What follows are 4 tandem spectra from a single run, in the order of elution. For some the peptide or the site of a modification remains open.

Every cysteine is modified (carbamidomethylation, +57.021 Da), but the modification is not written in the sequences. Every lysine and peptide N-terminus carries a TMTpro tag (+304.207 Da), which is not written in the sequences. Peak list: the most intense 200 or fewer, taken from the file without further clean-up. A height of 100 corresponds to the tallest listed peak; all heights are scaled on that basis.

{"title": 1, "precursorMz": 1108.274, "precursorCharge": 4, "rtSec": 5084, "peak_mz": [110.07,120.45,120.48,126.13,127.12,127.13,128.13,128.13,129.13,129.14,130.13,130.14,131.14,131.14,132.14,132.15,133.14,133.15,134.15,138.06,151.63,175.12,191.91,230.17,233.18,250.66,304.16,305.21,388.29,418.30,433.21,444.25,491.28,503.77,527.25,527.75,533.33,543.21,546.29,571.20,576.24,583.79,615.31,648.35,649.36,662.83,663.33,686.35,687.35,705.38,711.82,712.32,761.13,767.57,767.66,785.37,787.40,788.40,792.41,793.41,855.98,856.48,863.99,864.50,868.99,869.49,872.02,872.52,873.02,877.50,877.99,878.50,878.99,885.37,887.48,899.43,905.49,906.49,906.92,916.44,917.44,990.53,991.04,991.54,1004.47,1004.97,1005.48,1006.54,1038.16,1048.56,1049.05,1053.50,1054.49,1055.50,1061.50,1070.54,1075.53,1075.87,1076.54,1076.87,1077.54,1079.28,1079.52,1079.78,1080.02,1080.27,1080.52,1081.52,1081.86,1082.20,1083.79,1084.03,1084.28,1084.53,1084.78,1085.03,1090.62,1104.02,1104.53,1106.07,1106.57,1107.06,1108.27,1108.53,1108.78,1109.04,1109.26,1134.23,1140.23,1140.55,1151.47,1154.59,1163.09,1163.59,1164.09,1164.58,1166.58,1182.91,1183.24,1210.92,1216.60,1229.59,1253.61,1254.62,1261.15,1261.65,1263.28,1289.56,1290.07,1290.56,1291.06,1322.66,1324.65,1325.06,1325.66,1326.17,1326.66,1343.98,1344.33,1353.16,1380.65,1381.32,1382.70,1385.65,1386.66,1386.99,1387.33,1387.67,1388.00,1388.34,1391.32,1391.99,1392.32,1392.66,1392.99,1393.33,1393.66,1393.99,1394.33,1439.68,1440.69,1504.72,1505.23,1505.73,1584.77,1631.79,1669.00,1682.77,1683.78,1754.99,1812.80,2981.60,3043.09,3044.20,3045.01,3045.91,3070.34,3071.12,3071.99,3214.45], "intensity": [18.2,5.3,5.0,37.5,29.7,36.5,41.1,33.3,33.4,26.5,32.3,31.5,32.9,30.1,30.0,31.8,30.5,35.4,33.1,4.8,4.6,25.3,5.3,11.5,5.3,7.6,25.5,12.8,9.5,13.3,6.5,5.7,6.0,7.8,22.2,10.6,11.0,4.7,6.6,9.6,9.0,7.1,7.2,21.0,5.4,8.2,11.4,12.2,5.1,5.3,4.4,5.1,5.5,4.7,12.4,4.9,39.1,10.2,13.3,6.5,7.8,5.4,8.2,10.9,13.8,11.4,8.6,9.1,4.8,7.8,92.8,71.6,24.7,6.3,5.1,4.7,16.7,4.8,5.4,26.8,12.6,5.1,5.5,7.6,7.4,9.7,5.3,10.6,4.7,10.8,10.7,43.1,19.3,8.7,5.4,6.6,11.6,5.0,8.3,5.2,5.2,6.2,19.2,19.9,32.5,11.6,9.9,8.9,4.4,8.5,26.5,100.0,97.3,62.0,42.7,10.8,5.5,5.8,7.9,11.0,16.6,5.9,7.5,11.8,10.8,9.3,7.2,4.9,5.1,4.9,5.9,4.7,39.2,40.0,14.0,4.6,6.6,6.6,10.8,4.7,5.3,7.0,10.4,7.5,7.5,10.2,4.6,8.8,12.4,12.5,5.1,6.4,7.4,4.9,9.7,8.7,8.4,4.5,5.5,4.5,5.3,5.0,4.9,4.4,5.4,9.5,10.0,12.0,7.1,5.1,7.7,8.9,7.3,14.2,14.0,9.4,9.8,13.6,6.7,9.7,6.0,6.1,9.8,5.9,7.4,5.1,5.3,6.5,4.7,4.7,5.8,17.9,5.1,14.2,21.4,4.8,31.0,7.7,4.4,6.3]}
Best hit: IDDGSLTSQTKPEDDNPVENEDASIHETAS[+79.9663]LEER, 99%
Theoretical neutral mass: 4429.0579 Da
Intensity explained: 59%
Backbone bonds with an ion: 22 of 33
Species: Mus musculus
Residues whose order the peaks leave open: S8-T10, P12-D14, P17-V18, E21-D22, A23-I25, H26-E27, T28-S30
Peak annotations:
b11^2+	877.99
b11^2+ M+1	878.50
y9-H3PO4	1053.50
reporter	128.13
b16^2+ M+1	1163.59
b16^2+	1163.09
y7-H3PO4	787.40
reporter	126.13
reporter	127.13
reporter	133.15
reporter	129.13
reporter	128.13
reporter	134.15
reporter	131.14
reporter	130.13
reporter	132.15
reporter	130.14
reporter	133.14
reporter	131.14
reporter	132.14
reporter	127.12
y8-H3PO4	916.44
reporter	129.14
y2	304.16
y1	175.12
b11^2+ M+2	878.99
y9-H3PO4^2+	527.25
b3	648.35
y9-H3PO4 M+1	1054.49
imm(H)	110.07
b6	905.49
b15^2+ M+1	1106.57
b16^2+ M+2	1164.09
b11-H2O^2+	868.99
b1	418.30
b5	792.41
cleaved tag	305.21
y8-H3PO4 M+1	917.44
y23-H3PO4^2+ M+1	1290.07
y6-H3PO4	686.35
prec^4+ M+1	1108.53
y12-H3PO4^2+ M+1	663.33
b11-H2O^2+ M+1	869.49
b2	533.33
b15^2+	1106.07
b14^2+	1048.56
prec^4+ M+2	1108.78
b14^2+ M+1	1049.05
b7	1006.54
y9-H3PO4^2+ M+1	527.75
y11-H3PO4	1253.61
y7-H3PO4 M+1	788.40
b18^2+ M+1	1261.65
b22^2+ M+1	1505.23
b19^2+	1325.66
y18-H3PO4^2+ M+1	1004.97
y13-H3PO4	1439.68
internal-PEDDN	571.20
prec^4+ M+3	1109.04
y9^2+	576.24
y23-H3PO4^2+	1289.56
y9-H3PO4 M+2	1055.50
y12-H3PO4^2+	662.83
a6	877.50
prec^4+	1108.27
b18^2+	1261.15
y11-H3PO4 M+1	1254.62
y12-H3PO4	1324.65
y18-H3PO4^2+	1004.47
y5-H3PO4	615.31
y10-H3PO4^2+	583.79
y4	546.29
y10-H3PO4	1166.58
y15-H3PO4	1682.77
y3	433.21
b5 M+1	793.41
b10	1322.66
y7	885.37
b22^2+	1504.72
y13-H3PO4 M+1	1440.69
y9	1151.47
b15^2+ M+2	1107.06
b22^2+ M+2	1505.73
prec-NH3^4+	1104.02
y19-H3PO4^2+	1061.50
b3 M+1	649.36
b4	705.38
y18-H3PO4^2+ M+2	1005.48
b25-NH3^2+	1631.79
y6-H3PO4 M+1	687.35
b6-H2O	887.48
y12^2+ M+1	712.32
b20^2+	1382.70
b6 M+1	906.49
y15-H3PO4 M+1	1683.78
b16-NH3^2+	1154.59
b11	1754.99
b16^2+ M+3	1164.58
y12^2+	711.82

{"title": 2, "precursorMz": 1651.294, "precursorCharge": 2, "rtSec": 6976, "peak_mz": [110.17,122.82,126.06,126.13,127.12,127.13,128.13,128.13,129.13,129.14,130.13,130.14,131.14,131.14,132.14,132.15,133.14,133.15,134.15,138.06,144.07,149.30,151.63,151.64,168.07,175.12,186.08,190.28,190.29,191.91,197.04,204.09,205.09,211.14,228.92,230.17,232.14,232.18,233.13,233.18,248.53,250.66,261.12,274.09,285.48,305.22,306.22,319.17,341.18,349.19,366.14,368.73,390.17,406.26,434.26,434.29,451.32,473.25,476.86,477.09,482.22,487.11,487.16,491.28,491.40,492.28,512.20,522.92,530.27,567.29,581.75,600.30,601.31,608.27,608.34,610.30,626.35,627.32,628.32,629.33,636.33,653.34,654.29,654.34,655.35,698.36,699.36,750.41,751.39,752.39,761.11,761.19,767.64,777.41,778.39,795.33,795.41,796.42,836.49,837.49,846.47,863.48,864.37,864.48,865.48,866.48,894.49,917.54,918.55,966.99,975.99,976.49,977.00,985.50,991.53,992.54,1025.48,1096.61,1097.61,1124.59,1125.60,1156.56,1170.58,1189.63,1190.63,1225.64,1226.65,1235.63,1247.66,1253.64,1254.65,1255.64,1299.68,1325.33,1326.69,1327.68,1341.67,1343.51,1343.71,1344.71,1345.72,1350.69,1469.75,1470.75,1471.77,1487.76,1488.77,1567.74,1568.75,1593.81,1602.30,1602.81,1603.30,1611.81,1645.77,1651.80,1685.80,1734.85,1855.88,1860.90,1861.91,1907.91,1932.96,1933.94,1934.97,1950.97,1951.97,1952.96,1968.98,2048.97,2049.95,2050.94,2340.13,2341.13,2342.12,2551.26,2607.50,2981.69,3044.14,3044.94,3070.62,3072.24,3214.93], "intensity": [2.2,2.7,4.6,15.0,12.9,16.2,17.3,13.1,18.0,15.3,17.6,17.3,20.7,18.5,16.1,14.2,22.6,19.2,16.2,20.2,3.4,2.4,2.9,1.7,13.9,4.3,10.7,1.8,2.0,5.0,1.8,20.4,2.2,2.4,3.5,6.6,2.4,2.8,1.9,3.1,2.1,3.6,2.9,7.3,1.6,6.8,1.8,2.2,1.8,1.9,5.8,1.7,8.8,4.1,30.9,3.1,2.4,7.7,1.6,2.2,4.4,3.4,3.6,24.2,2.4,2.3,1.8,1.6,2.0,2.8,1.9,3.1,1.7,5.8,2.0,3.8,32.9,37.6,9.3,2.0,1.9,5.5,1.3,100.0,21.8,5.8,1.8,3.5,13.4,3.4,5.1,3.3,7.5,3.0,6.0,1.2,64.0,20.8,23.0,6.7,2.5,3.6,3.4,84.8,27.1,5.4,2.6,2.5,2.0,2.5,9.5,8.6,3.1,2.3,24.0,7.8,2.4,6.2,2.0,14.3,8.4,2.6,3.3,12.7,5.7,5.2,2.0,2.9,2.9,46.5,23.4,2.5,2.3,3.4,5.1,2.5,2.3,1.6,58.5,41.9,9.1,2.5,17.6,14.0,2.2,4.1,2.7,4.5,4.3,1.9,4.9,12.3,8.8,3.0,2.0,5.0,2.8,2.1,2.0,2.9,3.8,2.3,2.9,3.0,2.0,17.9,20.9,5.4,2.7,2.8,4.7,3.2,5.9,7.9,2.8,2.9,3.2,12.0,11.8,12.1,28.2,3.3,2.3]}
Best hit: EGYPLPYEPPATDGS[+79.9663]PGPTPVPAPGPGSGR, 85%; or EGYPLPYEPPAT[+79.9663]DGSPGPTPVPAPGPGSGR, 15%
Theoretical neutral mass: 3300.5665 Da
Intensity explained: 78%
Backbone bonds with an ion: 21 of 29
Species: Mus musculus
Residues whose order the peaks leave open: P6-Y7, P10-D13, G14-S15, P16-G17, P18-T19, P26-G27
Peak annotations (top candidate):
b3	654.34
b5	864.48
y9	795.41
y15	1343.71
b8	1253.64
y15 M+1	1344.71
y7	627.32
a3	626.35
b1	434.26
b5 M+1	865.48
b2	491.28
y11	991.53
b8 M+1	1254.65
a5	836.49
reporter	133.14
b3 M+1	655.35
y22-H3PO4 M+1	1951.97
y9 M+1	796.42
reporter	131.14
reporter	133.15
reporter	131.14
reporter	129.13
y22-H3PO4	1950.97
y17-H3PO4	1469.75
reporter	130.13
reporter	128.13
reporter	130.14
reporter	134.15
reporter	127.13
reporter	132.14
reporter	129.14
reporter	126.13
b7	1124.59
reporter	132.15
y17-H3PO4 M+1	1470.75
b4	751.39
reporter	128.13
reporter	127.12
y13	1189.63
prec-H3PO4^2+ M+1	1602.81
y22-H3PO4^2+	975.99
y7 M+1	628.32
y15 M+2	1345.72
prec-H3PO4^2+ M+2	1603.30
internal-PYE	390.17
y22-H3PO4^2+ M+1	976.49
b7 M+1	1125.60
y25-H3PO4 M+1	2341.13
y11 M+1	992.54
y5	473.25
cleaved tag	305.22
a5 M+1	837.49
a7	1096.61
y9-NH3	778.39
y25-H3PO4	2340.13
y8	698.36
y13 M+1	1190.63
b5 M+2	866.48
y22-H3PO4 M+2	1952.96
a8	1225.64
y15-NH3	1326.69
prec-H3PO4^2+	1602.30
y17	1567.74
internal-PPATD	482.22
y17 M+1	1568.75
y1	175.12
a1	406.26
y7-NH3	610.30
b15-H3PO4 M+1	1861.91
b4 M+1	752.39
y25-H3PO4^2+	1170.58
y22-H3PO4^2+ M+2	977.00
internal-PLPYE	600.30
y9-H2O	777.41
b8-H2O	1235.63
b15-H3PO4	1860.90
internal-YP	261.12
y25-H3PO4 M+2	2342.12
y10	894.49
b5-H2O	846.47
b8 M+2	1255.64
b9	1350.69
y2	232.14
internal-PL	211.14
internal-PTPVP	492.28
y3	319.17
b13	1734.85
a8 M+1	1226.65
a7 M+1	1097.61
y7 M+2	629.33
y6	530.27
b3-H2O	636.33
internal-YP-CO	233.13
y8 M+1	699.36
cleaved tag M+1	306.22
internal-PLPYE M+1	601.31

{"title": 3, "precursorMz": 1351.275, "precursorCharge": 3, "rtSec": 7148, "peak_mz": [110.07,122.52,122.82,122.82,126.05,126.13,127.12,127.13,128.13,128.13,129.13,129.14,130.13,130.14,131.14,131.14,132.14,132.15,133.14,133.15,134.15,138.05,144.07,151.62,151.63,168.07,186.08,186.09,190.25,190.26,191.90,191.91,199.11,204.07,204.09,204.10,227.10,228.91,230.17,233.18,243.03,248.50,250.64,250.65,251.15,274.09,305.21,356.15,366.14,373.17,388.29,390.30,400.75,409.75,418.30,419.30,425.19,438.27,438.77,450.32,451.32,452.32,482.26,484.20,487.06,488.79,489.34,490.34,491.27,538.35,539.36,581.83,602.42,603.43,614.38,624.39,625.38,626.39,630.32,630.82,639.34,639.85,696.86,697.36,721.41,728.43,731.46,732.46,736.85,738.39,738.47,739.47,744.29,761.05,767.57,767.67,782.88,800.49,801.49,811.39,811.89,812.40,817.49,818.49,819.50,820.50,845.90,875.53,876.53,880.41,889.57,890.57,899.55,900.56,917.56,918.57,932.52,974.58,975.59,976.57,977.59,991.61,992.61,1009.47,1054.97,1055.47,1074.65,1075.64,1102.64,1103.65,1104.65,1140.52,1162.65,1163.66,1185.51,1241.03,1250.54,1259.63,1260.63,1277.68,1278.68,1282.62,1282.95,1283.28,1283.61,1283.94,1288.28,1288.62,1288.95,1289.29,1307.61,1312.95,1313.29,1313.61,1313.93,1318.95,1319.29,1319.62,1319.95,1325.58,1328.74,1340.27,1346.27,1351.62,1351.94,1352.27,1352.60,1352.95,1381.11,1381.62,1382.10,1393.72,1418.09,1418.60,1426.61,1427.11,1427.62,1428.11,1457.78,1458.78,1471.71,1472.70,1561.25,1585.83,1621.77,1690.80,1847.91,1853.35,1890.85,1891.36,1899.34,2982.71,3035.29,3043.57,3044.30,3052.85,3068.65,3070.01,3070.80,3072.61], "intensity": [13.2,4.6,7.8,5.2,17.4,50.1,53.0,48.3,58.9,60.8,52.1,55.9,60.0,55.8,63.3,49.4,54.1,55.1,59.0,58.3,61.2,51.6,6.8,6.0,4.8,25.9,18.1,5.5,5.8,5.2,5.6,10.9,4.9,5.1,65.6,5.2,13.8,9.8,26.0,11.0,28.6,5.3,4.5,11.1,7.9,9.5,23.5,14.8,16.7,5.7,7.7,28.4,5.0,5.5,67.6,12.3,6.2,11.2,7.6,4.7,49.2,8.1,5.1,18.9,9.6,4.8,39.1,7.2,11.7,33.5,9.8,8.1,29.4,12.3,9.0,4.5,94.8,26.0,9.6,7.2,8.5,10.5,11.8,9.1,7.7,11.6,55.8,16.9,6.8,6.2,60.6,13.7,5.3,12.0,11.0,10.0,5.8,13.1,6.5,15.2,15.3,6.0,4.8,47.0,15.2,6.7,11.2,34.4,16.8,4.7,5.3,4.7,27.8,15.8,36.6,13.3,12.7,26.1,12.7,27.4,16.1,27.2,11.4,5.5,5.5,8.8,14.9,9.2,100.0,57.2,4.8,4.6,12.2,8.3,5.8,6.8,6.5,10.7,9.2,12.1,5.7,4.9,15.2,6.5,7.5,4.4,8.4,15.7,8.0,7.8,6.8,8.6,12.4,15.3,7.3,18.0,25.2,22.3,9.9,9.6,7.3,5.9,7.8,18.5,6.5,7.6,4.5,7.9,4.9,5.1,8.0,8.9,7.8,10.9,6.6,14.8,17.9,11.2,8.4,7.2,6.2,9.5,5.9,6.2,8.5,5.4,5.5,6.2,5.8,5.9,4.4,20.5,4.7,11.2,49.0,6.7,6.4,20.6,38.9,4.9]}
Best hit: IALESVGQPEEQMESGNCS[+79.9663]GGDDDWTHLSSK, 75%; or IALESVGQPEEQMES[+79.9663]GNCSGGDDDWTHLSSK, 20%
Species: Mus musculus
Peak annotations (top candidate):
b8	1102.64
y3	625.38
b1	418.30
reporter	131.14
reporter	134.15
reporter	128.13
y4	738.47
reporter	130.13
reporter	133.14
reporter	128.13
reporter	133.15
b8 M+1	1103.65
reporter	129.14
b4	731.46
reporter	130.14
reporter	132.15
reporter	132.14
reporter	127.12
reporter	129.13
reporter	126.13
reporter	131.14
y1	451.32
reporter	127.13
b5	818.49
b2	489.34
b6	917.56
y5	875.53
y2	538.35
b3	602.42
a1	390.30
b6-H2O	899.55
y6	976.57
b7	974.58
y3 M+1	626.39
cleaved tag	305.21
internal-QPEE	484.20
y23-H3PO4^2+ M+2	1427.62
b4 M+1	732.46
y5 M+1	876.53
y6 M+1	977.59
b6-H2O M+1	900.56
y12^2+ M+1	811.89
y12^2+	811.39
b5 M+1	819.50
a8	1074.65
y23-H3PO4^2+ M+1	1427.11
internal-PEE	356.15
internal-PE	227.10
y4 M+1	739.47
b6 M+1	918.57
imm(H)	110.07
b5-H2O	800.49
b7 M+1	975.59
b3 M+1	603.43
b1 M+1	419.30
y7	1162.65
y8	1277.68
y9^2+	696.86
y5^2+	438.27
y23-H3PO4^2+ M+3	1428.11
y13-H3PO4^2+	845.90
y8^2+ M+1	639.85
y2 M+1	539.36
y9^2+ M+1	697.36
y17-H3PO4^2+ M+1	1055.47
y12	1621.77
y8^2+	639.34
b11	1457.78
y7 M+1	1163.66
y7^2+	581.83
y1 M+1	452.32
internal-HL	251.15
y5^2+ M+1	438.77
b10	1328.74
b2 M+1	490.34
b11 M+1	1458.78
b5 M+2	820.50
y23-H3PO4^2+	1426.61
b5-H2O M+1	801.49
internal-WTH	425.19
b12	1585.83
y12^2+ M+2	812.40
y11^2+	782.88
y8 M+1	1278.68
internal-ESVG	373.17
internal-GQ	186.09
y17-H3PO4^2+	1054.97
y13-H3PO4	1690.80
internal-PEEQME	744.29
a6	889.57
internal-PE-CO	199.11
b8 M+2	1104.65
y6^2+	488.79
a6 M+1	890.57

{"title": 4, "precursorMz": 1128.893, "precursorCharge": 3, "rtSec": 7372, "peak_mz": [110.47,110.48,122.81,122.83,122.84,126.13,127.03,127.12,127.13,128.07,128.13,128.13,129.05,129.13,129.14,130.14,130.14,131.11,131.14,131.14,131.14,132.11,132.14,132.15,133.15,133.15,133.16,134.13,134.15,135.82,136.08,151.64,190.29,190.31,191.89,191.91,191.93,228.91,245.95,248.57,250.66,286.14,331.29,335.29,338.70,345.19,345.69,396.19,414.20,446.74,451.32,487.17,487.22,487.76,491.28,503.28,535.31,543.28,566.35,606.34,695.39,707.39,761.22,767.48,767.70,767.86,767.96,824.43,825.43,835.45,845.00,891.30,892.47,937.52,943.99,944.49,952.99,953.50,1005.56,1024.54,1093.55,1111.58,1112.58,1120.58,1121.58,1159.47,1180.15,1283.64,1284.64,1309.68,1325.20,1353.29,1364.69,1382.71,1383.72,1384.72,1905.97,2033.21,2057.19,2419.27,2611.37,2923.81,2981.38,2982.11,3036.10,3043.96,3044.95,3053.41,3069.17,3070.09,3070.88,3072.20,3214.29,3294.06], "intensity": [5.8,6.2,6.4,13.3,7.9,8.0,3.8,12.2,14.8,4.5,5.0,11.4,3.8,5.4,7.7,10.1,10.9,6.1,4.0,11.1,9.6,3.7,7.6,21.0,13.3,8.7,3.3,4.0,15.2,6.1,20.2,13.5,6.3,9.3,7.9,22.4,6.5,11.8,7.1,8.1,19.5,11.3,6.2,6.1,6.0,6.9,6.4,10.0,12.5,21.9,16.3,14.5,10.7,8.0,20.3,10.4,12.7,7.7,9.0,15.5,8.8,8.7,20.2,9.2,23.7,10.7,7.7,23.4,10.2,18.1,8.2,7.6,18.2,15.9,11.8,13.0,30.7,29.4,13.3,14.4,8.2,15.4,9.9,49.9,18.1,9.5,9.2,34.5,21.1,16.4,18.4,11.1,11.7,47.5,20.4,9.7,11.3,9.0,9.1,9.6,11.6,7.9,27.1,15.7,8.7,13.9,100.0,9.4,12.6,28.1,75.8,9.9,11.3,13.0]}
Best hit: TEATQGLDYVPSAGTIS[+79.9663]PTSSLEEDK, 75%; or TEATQGLDYVPS[+79.9663]AGTISPTSSLEEDK, 15%; or TEATQGLDYVPSAGT[+79.9663]ISPTSSLEEDK, 10%
Species: Mus musculus
Peak annotations (top candidate):
b8	1120.58
b10	1382.71
b9	1283.64
y16-H3PO4^2+	952.99
y16-H3PO4^2+ M+1	953.50
y4	824.43
b9 M+1	1284.64
reporter	132.15
b10 M+1	1383.72
imm(Y)	136.08
b6	892.47
b8 M+1	1121.58
b5	835.45
y9	1309.68
y1	451.32
y5	937.52
b3	606.34
y7	1111.58
reporter	134.15
reporter	127.13
y6	1024.54
b7	1005.56
reporter	133.15
b2	535.31
internal-QGLD	414.20
reporter	127.12
b10-H2O	1364.69
reporter	128.13
internal-GLD	286.14
reporter	131.14
reporter	130.14
y4 M+1	825.43
reporter	130.14
y7 M+1	1112.58
b10 M+2	1384.72
reporter	131.14
y2	566.35
y3	695.39
b4	707.39
reporter	133.15
reporter	126.13
reporter	129.14
reporter	132.14
reporter	129.13
reporter	128.13
reporter	131.14

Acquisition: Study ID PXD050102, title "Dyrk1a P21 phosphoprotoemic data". The material is from Mus musculus. The sample: material: whole brain; time: postnatal day 21; extract: phosphopeptide immunoaffinity enrichment. The digesting enzyme was trypsin. Acquired on Orbitrap Fusion with HCD.